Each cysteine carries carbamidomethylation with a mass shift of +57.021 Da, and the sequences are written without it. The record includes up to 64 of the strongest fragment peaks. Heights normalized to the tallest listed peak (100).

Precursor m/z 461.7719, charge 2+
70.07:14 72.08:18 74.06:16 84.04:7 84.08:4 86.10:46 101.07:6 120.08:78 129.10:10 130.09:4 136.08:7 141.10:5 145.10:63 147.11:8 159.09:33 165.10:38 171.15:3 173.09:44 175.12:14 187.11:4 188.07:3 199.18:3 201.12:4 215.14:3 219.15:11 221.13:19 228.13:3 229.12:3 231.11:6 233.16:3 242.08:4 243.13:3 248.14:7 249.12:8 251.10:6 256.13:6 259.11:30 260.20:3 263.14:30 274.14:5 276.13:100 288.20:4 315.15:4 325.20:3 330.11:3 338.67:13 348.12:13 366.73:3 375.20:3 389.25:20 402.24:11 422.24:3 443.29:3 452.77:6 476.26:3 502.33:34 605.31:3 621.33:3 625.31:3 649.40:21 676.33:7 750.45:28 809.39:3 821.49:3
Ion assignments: imm F at 120.08 | a2 at 145.10 | imm L/I at 86.10 | b2 at 173.09 | y4 at 502.33 | y6 at 750.45 | y5 at 649.40 | y3 at 389.25 | int. TF-CO at 221.13 | a1 at 74.06 | y1 at 175.12 | y7-H2O++ at 402.24 | int. TF at 249.12 | int. TF-H2O at 231.11 | precursor-H2O++ at 452.77 | b3-H2O at 256.13 | y2 at 288.20 | int. LT at 215.14 | y6-H2O++ at 366.73 | y5++ at 325.20 | y7 at 821.49
Best match: TATFLTLR, 0.99
Modifications: none | Chemical formula: C42H71N11O12 | Theoretical neutral mass: 921.5284 Da | Precursor mass error: +1.0 ppm | Matched intensity: 50% | Organism: Psylliodes chrysocephalus | Observed mass: 921.529 Da | Residues the ladder does not order: none

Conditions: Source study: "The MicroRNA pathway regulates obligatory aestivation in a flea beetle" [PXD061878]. The sample was prepared from Psylliodes chrysocephalus. Sample details: material: whole body, adult females (pool of 4). Proteins were proteolysed with trypsin. For these measurements the instrument was Q Exactive and fragmentation was done by HCD.